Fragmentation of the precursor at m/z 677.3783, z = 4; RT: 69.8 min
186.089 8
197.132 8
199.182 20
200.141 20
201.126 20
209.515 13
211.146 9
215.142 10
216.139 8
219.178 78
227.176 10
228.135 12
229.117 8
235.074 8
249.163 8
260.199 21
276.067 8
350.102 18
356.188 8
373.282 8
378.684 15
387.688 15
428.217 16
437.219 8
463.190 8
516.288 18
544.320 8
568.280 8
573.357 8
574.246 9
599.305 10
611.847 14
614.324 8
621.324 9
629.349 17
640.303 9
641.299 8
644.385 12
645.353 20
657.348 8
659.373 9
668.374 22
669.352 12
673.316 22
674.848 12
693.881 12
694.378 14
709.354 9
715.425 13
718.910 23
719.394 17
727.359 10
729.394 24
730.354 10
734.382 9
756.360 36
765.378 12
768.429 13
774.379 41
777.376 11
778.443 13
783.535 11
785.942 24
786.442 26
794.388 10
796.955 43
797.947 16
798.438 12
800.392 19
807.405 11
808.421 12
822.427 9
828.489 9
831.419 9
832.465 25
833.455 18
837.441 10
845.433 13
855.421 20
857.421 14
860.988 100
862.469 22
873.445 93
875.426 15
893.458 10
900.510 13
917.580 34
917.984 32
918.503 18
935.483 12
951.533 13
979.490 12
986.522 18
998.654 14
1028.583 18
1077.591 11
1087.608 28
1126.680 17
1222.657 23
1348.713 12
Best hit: SKDDQVTVIGAGVTLH(+57.02)EALAAAELLK
Estimated probability: 85%
Lower-ranked matches: other 15%
Modified residues: carbamidomethylation on H16
Formula: C118H200N32O40
Error: +8.9 ppm
Intensity explained: 38%
Backbone bonds with an ion: 16 of 25
Protein match: Transketolase (TKT, P29401)
Location: 498-523
Taxon: Homo sapiens
Observed mass: 2705.484 Da
Marked peaks: 860.988: y17^2 | 873.445: b8 | 796.955: y15^2 | 756.360: b7-18 | 832.465: y16^2 | 1222.657: y11 | 718.910: y13^2 | 668.374: y12^2 | 673.316: b6 | 260.199: y2 | 855.421: b8-18 | 986.522: b9 | 1028.583: y10 | 428.217: b8-18^2 | 387.688: b7^2 | 378.684: b7-18^2 | 611.847: y11^2 | 715.425: y7 | 768.429: y14^2 | 845.433: a8 | 228.135: AGV internal | 659.373: y12-18^2 | 831.419: b16-17^2 | 734.382: b15-17^2 | 574.246: b5 | 373.282: y3 | 437.219: b8^2 | 186.089: GAG internal | 573.357: y5

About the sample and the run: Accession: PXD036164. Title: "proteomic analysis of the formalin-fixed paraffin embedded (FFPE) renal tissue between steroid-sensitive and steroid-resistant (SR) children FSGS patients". Organism(s): Homo sapiens. Protein cleavage by trypsin. Measured on Q Exactive HF (HCD).